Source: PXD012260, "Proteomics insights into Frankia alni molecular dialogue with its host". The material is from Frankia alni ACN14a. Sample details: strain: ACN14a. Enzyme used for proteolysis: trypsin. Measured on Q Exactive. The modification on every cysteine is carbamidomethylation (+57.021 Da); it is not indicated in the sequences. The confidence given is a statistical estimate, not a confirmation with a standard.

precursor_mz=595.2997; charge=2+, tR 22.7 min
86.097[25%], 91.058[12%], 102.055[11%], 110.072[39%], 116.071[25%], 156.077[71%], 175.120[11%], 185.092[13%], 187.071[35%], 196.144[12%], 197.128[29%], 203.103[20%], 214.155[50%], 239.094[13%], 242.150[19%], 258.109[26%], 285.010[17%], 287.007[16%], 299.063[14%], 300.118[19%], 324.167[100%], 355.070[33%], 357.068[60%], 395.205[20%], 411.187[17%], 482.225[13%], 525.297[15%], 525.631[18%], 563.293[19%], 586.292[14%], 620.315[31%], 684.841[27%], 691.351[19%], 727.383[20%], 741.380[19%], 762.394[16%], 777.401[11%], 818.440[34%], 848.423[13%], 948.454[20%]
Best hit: QLGEAAGPAAPAH
ID confidence: 99%
Calculated mass: 1188.5887 Da | Precursor error: -3.3 ppm | Explained intensity: 56% | Bond coverage: 8 of 12 | Protein match: DUF5130 domain-containing protein (FRAAL1854, Q0RPM6) | Protein's organism: Frankia alni | Precursor neutral mass: 1188.585 Da | Peptide ends: one end was not made by the enzyme
Identified fragments:
86.097[25%] immonium L/I, 91.058[12%] unknown, 102.055[11%] immonium E, 110.072[39%] immonium H, 116.071[25%] unknown, 156.077[71%] y1, 175.120[11%] unknown, 185.092[13%] unknown, 187.071[35%] int GE, 196.144[12%] unknown, 197.128[29%] unknown, 203.103[20%] unknown, 214.155[50%] a2, 239.094[13%] unknown, 242.150[19%] b2, 258.109[26%] int GEA, 285.010[17%] unknown, 287.007[16%] unknown, 299.063[14%] unknown, 300.118[19%] unknown, 324.167[100%] y3, 355.070[33%] unknown, 357.068[60%] unknown, 395.205[20%] y4, 411.187[17%] b4-NH3, 482.225[13%] b5-NH3, 525.297[15%] unknown, 525.631[18%] unknown, 563.293[19%] y6, 586.292[14%] prec-H2O^2+, 620.315[31%] y7, 684.841[27%] unknown, 691.351[19%] y8, 727.383[20%] unknown, 741.380[19%] unknown, 762.394[16%] y9, 777.401[11%] unknown, 818.440[34%] unknown, 848.423[13%] b10-H2O, 948.454[20%] y11